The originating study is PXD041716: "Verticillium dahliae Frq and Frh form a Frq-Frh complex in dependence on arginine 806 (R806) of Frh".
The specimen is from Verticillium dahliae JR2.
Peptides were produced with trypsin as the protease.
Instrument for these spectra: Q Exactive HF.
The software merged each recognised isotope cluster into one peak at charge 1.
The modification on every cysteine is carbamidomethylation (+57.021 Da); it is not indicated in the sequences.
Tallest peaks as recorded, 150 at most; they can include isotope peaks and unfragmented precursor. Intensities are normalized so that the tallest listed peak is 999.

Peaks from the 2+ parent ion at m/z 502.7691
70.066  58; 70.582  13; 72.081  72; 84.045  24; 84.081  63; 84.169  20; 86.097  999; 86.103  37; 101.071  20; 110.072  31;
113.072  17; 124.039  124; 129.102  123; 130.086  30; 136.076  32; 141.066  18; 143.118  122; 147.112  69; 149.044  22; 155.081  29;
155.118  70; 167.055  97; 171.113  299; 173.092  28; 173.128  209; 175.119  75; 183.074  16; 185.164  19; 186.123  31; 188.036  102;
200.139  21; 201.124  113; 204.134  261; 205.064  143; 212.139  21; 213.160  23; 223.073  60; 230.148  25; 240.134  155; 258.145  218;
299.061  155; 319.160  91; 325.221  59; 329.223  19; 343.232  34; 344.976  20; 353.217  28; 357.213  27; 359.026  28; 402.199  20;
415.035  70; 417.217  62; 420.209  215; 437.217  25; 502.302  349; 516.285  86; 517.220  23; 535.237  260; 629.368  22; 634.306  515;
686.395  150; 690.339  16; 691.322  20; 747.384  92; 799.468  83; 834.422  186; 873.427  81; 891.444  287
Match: LGSLVDTDGK
How sure: probable, 90%
Alternatives: none in contention
Elemental formula: C42H73N11O17
Calculated mass: 1003.5186 Da
Matched intensity: 68%
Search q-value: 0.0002
Species: Verticillium dahliae
Specificity: one end was not made by the enzyme
Residues the ladder does not order: none
Annotated peaks: 147.112 is y1; 204.134 is y2; 319.160 is y3; 420.209 is y4; 535.237 is y5; 634.306 is y6; 747.384 is y7; 834.422 is y8; 891.444 is y9; 171.113 is b2; 258.145 is b3; 129.102 is y1-H2O; 130.086 is y1-NH3; 186.123 is y2-H2O; 402.199 is y4-H2O; 517.220 is y5-H2O; 873.427 is y9-H2O; 437.217 is y9-H2O 2+; 240.134 is b3-H2O; 353.217 is b4-H2O; 143.118 is a2; 230.148 is a3; 173.128 is internal-SL-CO; 185.164 is internal-LV-CO; 201.124 is internal-SL; 213.160 is internal-LV; 357.213 is internal-GSLV; 72.081 is V immonium; 84.081 is K-NH3 immonium; 86.097 is L/I immonium